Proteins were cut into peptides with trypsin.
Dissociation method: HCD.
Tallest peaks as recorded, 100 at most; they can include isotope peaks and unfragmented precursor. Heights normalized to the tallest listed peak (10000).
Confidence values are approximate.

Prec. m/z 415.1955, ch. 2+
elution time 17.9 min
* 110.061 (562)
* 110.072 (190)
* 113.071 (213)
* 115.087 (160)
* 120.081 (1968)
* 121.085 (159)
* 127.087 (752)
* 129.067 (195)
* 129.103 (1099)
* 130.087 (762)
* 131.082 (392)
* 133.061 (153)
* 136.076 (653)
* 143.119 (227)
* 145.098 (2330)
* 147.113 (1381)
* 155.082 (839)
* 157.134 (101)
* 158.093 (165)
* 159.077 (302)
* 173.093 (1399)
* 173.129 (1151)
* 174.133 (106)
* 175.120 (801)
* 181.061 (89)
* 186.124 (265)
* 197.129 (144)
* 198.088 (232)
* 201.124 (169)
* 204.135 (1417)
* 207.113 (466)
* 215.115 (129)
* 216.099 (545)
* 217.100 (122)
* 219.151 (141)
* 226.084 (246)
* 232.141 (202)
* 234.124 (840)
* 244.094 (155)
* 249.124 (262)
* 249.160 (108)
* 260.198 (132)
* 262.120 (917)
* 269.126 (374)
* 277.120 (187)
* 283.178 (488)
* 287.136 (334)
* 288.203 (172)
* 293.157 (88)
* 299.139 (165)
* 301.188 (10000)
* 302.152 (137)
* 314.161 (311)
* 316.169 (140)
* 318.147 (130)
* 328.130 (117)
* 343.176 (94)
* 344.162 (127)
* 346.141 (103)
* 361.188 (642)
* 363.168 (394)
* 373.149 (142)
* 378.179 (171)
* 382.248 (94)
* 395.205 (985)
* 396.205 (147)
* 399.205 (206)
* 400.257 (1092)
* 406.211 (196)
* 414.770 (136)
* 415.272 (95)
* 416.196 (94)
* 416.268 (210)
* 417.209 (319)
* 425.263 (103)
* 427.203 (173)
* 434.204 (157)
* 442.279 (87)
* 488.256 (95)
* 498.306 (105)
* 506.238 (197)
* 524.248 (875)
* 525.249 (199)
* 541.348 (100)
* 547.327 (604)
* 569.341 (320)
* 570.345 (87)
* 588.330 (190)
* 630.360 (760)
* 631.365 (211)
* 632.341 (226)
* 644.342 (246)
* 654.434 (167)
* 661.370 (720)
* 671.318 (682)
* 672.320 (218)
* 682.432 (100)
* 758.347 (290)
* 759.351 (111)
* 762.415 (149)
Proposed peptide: ASFEYGR
Posterior probability: 99%
Also possible: none close
Formula: C37H52N10O12 | Theoretical neutral mass: 828.3766 Da | Precursor error: -0.2 ppm | Intensity explained: 18% | Bonds covered: 6 of 6 | Measured neutral mass: 828.376 Da | Stretches of unproven order: none
Fragment matches: 120.081 immonium F | 121.085 immonium F M+1 | 131.082 a_2 | 136.076 immonium Y | 158.093 y_1-NH3 | 159.077 b_2 | 175.120 y_1 | 215.115 y_2-NH3 | 232.141 y_2 | 378.179 y_3-NH3 | 395.205 y_3 | 396.205 y_3 M+1 | 506.238 y_4-H2O | 524.248 y_4 | 525.249 y_4 M+1 | 671.318 y_5 | 672.320 y_5 M+1 | 758.347 y_6 | 759.351 y_6 M+1